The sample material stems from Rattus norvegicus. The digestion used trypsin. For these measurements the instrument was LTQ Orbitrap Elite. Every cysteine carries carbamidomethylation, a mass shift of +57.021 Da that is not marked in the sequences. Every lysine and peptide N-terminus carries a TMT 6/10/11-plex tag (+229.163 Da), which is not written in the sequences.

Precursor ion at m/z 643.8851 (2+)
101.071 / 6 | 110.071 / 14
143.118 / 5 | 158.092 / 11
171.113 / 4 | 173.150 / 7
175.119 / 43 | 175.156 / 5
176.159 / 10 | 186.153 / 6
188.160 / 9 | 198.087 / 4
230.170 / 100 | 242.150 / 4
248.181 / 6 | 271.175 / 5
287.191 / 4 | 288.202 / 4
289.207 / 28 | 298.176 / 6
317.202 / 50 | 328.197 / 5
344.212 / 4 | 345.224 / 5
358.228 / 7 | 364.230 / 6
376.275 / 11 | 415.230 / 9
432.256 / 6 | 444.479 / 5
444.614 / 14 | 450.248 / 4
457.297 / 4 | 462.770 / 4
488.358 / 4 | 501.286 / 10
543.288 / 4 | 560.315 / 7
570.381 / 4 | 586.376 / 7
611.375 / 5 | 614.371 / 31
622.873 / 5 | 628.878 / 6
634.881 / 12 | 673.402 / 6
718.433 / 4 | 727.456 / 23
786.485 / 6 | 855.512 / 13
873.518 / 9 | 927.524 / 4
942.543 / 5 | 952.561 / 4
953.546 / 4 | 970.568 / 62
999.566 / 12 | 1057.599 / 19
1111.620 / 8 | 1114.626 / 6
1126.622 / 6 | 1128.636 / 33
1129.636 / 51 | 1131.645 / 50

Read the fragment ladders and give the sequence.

Charge 2+ and m/z 643.8851 put the neutral mass of the precursor at 1285.756 Da.

y series from the C-terminal end, starting value H2O + H+ (19.018):
y1 175.119: +156.101 = R
y2 288.202: +113.083 = L/I
y3 345.224: +57.022 = G
y4 432.256: +87.032 = S
y5 560.315: +128.059 = Q
y6 673.402: +113.087 = L/I
y7 786.485: +113.083 = L/I
y8 873.518: +87.033 = S
y9 970.568: +97.050 = P
From the final y ion to the full peptide (MH+): 316.19 = S with the terminal +229.16

b ladder from the N-terminus, baseline proton = 1.007:
b1 317.202: +316.195 = S with the terminal +229.16
b3 501.286: +184.084 = a gap, perhaps P + S
b4 614.371: +113.085 = L/I
b5 727.456: +113.085 = L/I
b6 855.512: +128.056 = Q
b7 942.543: +87.031 = S
b8 999.566: +57.023 = G
End of the b ladder to MH+ - H2O: 269.19 = a gap, perhaps L/I + R

The matching sequence is SPSLLQSGIR, which has a calculated mass of 1285.756 Da. The steps do not tell L from I, so the letters chosen there are not shown by the ladders.

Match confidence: 0.99
Annotated peaks: y1 at 175.119; y2 at 288.202; y3 at 345.224; y4 at 432.256; y5 at 560.315; y6 at 673.402; y7 at 786.485; y8 at 873.518; y9 at 970.568; b1 at 317.202; b3 at 501.286; b4 at 614.371; b5 at 727.456; b6 at 855.512; b7 at 942.543; b8 at 999.566; y1-NH3 at 158.092; y2-NH3 at 271.175; y3-NH3 at 328.197; y4-NH3 at 415.230; y5-NH3 at 543.288; y9-H2O at 952.561; y9-NH3 at 953.546; a1 at 289.207; a4 at 586.376; precursor-H2O++ at 634.881; int(GI-CO) at 143.118; int(GI) at 171.113; int(LQ) at 242.150; int(PSL) at 298.176; Imm-Q at 101.071; tag ion at 230.170